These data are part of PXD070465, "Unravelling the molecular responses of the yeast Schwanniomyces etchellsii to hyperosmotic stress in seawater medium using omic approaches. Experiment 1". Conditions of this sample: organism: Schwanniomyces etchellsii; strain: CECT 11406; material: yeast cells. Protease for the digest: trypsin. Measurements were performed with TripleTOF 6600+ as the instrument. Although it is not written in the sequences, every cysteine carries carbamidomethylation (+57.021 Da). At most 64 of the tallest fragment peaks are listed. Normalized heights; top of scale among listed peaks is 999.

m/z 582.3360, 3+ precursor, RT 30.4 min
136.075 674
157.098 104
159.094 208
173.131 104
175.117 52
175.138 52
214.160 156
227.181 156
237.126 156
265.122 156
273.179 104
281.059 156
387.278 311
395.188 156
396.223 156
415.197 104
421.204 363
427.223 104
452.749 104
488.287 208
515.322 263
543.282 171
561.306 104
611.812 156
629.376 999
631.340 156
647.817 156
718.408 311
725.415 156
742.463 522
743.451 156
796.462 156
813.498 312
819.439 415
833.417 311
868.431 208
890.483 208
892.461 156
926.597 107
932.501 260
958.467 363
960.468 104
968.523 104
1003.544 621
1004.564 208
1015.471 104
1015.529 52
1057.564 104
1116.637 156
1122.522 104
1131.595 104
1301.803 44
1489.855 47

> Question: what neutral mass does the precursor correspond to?
1743.986 Da, obtained as 3 × (m/z − 1.00728).

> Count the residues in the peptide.
Peptide length = 15 residues.

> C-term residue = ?
R = arginine.

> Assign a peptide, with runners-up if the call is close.
VGEEKYLLALNQLVR - confident

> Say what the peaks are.
| m/z | ion |
|---|---|
| 136.075 | imm Y |
| 157.098 | b2 |
| 175.117 | y1 |
| 387.278 | y3 |
| 515.322 | y4 |
| 543.282 | b5 |
| 629.376 | y5 |
| 742.463 | y6 |
| 796.462 | y7-NH3 |
| 813.498 | y7 |
| 819.439 | b7 |
| 926.597 | y8 |
| 932.501 | b8 |
| 1003.544 | b9 |
| 1116.637 | b10 |

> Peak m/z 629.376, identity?
The ion y5 accounts for m/z 629.376: the last 5 residues (NQLVR), charge 1+.

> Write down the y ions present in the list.
y1, y3, y4, y5, y6, y7 and y8.

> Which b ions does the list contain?
b2, b5, b7, b8, b9 and b10.

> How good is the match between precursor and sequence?
theoretical_mz=582.3367; error=-1.2 ppm.